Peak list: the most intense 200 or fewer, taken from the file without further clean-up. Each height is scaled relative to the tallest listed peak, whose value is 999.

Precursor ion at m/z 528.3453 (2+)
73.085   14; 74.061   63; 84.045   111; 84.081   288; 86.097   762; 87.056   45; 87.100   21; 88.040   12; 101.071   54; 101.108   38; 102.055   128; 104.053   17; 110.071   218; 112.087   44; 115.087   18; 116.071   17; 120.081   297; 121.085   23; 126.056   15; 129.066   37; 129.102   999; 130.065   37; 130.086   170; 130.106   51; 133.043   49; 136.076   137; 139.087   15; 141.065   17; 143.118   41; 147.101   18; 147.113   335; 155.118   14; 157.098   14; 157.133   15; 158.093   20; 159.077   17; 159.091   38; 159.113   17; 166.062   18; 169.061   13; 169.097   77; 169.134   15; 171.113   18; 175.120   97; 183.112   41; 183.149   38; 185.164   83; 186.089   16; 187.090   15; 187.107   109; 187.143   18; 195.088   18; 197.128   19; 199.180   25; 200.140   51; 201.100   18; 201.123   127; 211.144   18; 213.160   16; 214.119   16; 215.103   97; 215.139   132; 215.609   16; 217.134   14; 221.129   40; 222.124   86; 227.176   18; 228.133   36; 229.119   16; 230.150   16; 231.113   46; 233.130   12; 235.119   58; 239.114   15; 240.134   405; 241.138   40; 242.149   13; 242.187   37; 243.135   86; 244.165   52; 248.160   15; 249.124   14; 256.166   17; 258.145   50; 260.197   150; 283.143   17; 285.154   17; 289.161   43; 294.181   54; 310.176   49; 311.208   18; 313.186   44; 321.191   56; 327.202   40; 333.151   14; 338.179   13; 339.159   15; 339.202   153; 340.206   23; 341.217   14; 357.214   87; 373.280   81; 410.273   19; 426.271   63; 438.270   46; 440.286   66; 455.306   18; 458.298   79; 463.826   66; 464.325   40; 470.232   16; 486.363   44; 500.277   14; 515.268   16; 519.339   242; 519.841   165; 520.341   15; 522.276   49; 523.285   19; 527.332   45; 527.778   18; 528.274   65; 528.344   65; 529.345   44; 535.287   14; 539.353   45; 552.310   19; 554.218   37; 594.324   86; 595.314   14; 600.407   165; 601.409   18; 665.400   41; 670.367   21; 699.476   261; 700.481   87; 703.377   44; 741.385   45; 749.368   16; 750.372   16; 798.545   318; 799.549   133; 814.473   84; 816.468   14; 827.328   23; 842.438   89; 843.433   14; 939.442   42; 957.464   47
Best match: EKVVNILLK - 99%
Mass error: +1.0 ppm
Intensity explained: 58%
Cleavages seen: 8 of 8
Protein match: 26S proteasome non-ATPase regulatory subunit 10 (100123841, A0A7M7GCR7)
Residues whose order the peaks leave open: none
Identified fragments: 84.05: Imm-E-H2O; 84.08: Imm-K-NH3; 86.10: Imm-L/I; 87.06: Imm-N; 87.10: Imm-L/I M+1; 101.11: Imm-K; 102.06: a_1; 129.10: y_1-H2O; 130.09: y_1-NH3; 130.11: y_1-H2O M+1; 147.11: y_1; 230.15: a_2; 240.13: b_2-H2O; 241.14: b_2-H2O M+1; 242.19: y_2-H2O; 258.15: b_2; 260.20: y_2; 313.19: internal-VVN; 327.20: internal-VNI; 339.20: b_3-H2O; 340.21: b_3-H2O M+1; 341.22: internal-NIL; 357.21: b_3; 373.28: y_3; 426.27: internal-VVNI; 438.27: b_4-H2O; 440.29: internal-VNIL; 455.31: y_8-NH3^2+; 463.83: y_8^2+; 464.33: y_8^2+ M+1; 486.36: y_4; 519.34: parent-H2O^2+; 519.84: parent-H2O^2+ M+1; 520.34: parent-H2O^2+ M+2; 528.34: parent^2+; 552.31: b_5-H2O; 600.41: y_5; 601.41: y_5 M+1; 665.40: b_6-H2O; 699.48: y_6; 700.48: y_6 M+1; 798.55: y_7; 799.55: y_7 M+1
Further peaks fit a co-eluting peptide: VDTFANVYK (2+), giving 215.10: b_2; 310.18: y_2; 523.29: y_4; 594.32: y_5; 842.44: y_7; 957.46: y_8

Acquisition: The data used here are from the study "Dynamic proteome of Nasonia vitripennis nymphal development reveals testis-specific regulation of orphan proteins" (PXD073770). Organism of origin: Nasonia vitripennis. The digesting enzyme was trypsin. MS/MS acquired on Q Exactive HF.